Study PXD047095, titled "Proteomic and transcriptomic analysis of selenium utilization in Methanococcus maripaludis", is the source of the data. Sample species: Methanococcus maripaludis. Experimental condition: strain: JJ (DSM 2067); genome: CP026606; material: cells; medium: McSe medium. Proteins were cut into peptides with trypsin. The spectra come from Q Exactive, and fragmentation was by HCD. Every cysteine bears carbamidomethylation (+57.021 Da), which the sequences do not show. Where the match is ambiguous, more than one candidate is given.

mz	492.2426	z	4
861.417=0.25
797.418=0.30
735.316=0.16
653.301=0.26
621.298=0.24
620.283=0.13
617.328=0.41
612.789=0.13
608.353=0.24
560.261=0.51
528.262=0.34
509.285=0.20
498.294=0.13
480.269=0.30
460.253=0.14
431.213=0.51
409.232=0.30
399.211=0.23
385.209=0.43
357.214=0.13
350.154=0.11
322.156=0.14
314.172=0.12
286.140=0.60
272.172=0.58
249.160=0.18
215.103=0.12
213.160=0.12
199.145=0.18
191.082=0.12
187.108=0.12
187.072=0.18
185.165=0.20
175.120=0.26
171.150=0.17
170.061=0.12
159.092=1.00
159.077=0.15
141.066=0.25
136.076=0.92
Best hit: ADVVIYWGSNPM[Oxidation]HAHPR
Match confidence: very strong, 99%
Theoretical neutral mass: 1964.9316 Da; Mass error: +4.9 ppm; Cleavages seen: 12 of 16; Order not fixed by the main ion series: A1-D2, G8-N10, P11-M12
Peak assignments:
861.417=0.25 [y7]
797.418=0.30 [y7-CH4SO]
735.316=0.16 [?]
653.301=0.26 [y11++]
621.298=0.24 [y11-CH4SO++]
620.283=0.13 [?]
617.328=0.41 [y5]
612.789=0.13 [?]
608.353=0.24 [?]
560.261=0.51 [y10++]
528.262=0.34 [y10-CH4SO++]
509.285=0.20 [?]
498.294=0.13 [b5]
480.269=0.30 [y4]
460.253=0.14 [?]
431.213=0.51 [y7++]
409.232=0.30 [y3]
399.211=0.23 [y7-CH4SO++]
385.209=0.43 [b4]
357.214=0.13 [a4]
350.154=0.11 [internal YW]
322.156=0.14 [internal YW-CO]
314.172=0.12 [internal DVV]
286.140=0.60 [b3]
272.172=0.58 [y2]
249.160=0.18 [?]
215.103=0.12 [internal DV]
213.160=0.12 [internal VI]
199.145=0.18 [internal VV]
191.082=0.12 [?]
187.108=0.12 [internal DV-CO]
187.072=0.18 [b2]
185.165=0.20 [internal VI-CO]
175.120=0.26 [y1]
171.150=0.17 [internal VV-CO]
170.061=0.12 [?]
159.092=1.00 [immonium W]
159.077=0.15 [a2]
141.066=0.25 [?]
136.076=0.92 [immonium Y]